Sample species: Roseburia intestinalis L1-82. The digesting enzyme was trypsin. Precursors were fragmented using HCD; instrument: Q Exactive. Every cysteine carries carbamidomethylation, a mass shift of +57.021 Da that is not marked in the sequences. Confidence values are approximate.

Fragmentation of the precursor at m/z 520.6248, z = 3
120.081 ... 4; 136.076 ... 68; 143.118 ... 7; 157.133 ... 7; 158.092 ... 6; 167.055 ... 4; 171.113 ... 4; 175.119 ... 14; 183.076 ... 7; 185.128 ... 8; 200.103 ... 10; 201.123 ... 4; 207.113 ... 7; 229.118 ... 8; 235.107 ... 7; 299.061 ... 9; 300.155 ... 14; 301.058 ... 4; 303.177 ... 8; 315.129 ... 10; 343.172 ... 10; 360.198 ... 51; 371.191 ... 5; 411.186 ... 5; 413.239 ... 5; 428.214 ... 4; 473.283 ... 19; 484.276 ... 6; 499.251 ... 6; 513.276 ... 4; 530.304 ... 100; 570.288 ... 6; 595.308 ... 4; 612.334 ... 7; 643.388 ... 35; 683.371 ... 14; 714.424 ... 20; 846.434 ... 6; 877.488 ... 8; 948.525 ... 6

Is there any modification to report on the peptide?
Negative.

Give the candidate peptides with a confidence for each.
{"AQDLALAYALGIGGAR": "99%"}

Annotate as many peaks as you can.
530.304 (y6), 136.076 (Y immonium), 360.198 (y4), 643.388 (y7), 714.424 (y8), 473.283 (y5), 683.371 (b7), 175.119 (y1), 300.155 (internal DLA), 200.103 (b2), 315.129 (b3), 343.172 (y4-NH3), 303.177 (y3), 185.128 (internal LA), 229.118 (internal DL), 877.488 (y9), 157.133 (internal LA-CO), 235.107 (internal AY), 143.118 (internal LG-CO), 207.113 (internal AY-CO), 612.334 (b6), 183.076 (b2-NH3), 499.251 (b5), 846.434 (b8), 948.525 (y10), 158.092 (y1-NH3), 413.239 (internal DLAL), 411.186 (b4-NH3), 201.123 (internal DL-CO), 171.113 (internal LG), 428.214 (b4), 595.308 (b6-NH3), 513.276 (y6-NH3)